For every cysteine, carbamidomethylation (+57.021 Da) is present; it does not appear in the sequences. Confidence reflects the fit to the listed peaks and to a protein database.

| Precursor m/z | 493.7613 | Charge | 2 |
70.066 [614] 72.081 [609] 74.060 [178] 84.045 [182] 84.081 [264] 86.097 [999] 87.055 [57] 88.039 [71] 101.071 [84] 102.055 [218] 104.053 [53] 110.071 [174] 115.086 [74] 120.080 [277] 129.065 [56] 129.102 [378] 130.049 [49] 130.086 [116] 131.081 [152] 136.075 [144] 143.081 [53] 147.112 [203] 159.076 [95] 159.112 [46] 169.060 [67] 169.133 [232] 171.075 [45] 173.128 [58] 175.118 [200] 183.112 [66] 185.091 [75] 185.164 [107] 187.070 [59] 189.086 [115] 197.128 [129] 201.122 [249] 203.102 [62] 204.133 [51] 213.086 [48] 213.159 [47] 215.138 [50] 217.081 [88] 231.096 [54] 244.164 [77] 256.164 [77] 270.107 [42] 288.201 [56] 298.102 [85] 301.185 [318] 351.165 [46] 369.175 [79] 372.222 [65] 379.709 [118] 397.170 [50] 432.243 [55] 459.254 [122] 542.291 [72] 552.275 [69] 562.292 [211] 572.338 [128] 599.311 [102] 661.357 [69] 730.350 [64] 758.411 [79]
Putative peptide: AAIMGPPGSGK selected as M+1 (moderate, 80%)
Neutral mass: 985.508 Da (M+1 peak)
Interpreted peaks:
86.10	Imm-L/I
70.07	Imm-P
129.10	y1-H2O
84.08	Imm-K-NH3
147.11	y1
130.09	y1-NH3
599.31	y7
256.16	b3
115.09	a2
542.29	y6
730.35	y8
104.05	Imm-M
143.08	b2
204.13	y2

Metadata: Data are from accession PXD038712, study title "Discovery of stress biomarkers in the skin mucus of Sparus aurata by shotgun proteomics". This sample is of Sparus aurata origin. Sample conditions: material: skin mucus; treatment: hypoxia. Proteolytic enzyme: trypsin. Instrument for these spectra: Q Exactive.